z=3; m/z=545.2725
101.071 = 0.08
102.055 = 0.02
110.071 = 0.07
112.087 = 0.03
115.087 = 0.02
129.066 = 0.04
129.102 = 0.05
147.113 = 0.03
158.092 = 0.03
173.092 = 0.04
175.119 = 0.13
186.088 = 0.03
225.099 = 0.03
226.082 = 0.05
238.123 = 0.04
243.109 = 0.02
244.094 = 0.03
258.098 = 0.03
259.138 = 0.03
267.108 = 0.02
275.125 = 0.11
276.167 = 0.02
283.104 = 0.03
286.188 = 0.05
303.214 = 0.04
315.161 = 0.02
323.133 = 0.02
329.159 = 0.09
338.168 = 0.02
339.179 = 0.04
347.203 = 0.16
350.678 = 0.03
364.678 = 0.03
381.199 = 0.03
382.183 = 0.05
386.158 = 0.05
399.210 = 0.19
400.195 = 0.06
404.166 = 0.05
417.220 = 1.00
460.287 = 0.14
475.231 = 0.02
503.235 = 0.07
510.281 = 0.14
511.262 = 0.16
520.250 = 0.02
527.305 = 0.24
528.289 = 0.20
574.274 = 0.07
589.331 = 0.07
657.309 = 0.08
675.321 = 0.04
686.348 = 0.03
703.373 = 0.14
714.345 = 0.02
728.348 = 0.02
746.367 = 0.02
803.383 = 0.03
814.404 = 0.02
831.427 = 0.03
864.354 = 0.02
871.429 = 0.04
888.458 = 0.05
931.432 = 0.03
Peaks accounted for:
175.119 y1
276.167 y2
347.203 y3
460.287 y4
589.331 y5
703.373 y6
831.427 y7
888.458 y8
275.125 b2
404.166 b3
503.235 b4
574.274 b5
675.321 b6
338.168 b6^2
746.367 b7
803.383 b8
931.432 b9
158.092 y1-NH3
259.138 y2-NH3
686.348 y6-NH3
814.404 y7-NH3
871.429 y8-NH3
386.158 b3-H2O
657.309 b6-H2O
329.159 b6-H2O^2
728.348 b7-H2O
364.678 b7-H2O^2
101.071 Imm-Q
102.055 Imm-E
110.071 Imm-H
112.087 Imm-R-NH3
Peptide: HHEVATAGQNEIATR
Reliability: firm
Mods: none; Chemical formula: C67H108N24O24; Calculated mass: 1632.7968 Da; Backbone bonds with an ion: 13 of 14; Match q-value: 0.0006; Measured neutral mass: 1632.796 Da; Peptide ends: one end was not made by the enzyme

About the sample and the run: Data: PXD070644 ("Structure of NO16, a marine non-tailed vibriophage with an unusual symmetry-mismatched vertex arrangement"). Species in the dataset: Vibrio anguillarum and Elsinorevirus NO16. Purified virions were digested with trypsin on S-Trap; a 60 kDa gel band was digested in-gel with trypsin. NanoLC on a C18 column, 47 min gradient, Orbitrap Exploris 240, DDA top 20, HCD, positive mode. The sample was digested using trypsin. Which instrument and fragmentation? Orbitrap Exploris 240 and HCD.